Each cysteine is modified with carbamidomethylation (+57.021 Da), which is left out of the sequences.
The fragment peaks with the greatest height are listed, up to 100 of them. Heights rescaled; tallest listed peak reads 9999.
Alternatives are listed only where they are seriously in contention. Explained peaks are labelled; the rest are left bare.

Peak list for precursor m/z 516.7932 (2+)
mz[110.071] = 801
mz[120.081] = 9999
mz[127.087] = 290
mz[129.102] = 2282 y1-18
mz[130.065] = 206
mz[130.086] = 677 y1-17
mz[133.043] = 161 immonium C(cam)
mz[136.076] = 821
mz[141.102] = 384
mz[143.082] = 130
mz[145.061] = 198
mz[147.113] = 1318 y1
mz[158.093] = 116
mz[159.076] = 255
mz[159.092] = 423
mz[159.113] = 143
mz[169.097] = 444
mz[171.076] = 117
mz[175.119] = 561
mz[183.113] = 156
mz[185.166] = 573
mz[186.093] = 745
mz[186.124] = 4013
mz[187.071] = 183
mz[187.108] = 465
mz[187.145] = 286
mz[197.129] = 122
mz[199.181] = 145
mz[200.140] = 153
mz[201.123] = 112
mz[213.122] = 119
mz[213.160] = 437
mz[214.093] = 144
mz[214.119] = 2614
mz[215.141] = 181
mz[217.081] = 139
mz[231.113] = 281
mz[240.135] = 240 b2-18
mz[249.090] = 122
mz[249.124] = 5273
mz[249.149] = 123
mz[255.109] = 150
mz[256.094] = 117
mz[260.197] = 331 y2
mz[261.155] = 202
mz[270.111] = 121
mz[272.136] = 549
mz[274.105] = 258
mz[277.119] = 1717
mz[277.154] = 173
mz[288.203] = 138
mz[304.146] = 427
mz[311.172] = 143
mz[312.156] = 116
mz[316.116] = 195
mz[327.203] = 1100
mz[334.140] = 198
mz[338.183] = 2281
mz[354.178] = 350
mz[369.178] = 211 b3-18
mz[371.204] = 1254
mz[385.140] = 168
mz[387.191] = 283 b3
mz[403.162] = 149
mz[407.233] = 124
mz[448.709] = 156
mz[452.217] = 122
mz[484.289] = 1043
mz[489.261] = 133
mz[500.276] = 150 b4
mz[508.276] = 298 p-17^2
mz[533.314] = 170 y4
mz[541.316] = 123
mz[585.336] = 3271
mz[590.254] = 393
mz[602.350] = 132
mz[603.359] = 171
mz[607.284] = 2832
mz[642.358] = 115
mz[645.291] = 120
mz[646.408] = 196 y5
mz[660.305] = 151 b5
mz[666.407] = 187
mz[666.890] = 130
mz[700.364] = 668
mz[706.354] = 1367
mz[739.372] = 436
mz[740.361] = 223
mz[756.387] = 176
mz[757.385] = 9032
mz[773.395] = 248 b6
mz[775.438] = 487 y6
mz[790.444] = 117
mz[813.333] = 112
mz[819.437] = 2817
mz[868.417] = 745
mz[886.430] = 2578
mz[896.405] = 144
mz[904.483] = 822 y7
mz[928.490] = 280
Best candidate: KEELCLLK (prob. 90%)
Mass error: +3.2 ppm; Matched intensity: 10%; Cleavages seen: 7 of 7; Neutral mass: 1031.572 Da

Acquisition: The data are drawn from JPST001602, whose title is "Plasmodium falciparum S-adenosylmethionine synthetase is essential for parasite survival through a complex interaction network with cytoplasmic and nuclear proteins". The sample: organism: Plasmodium falciparum; strain: NF54; extract: streptavidin pull-down of biotinylated proteins; method: nanoLC-MS/MS Orbitrap Exploris 480 DDA positive mode. Proteolysis: trypsin. Fragmented using HCD.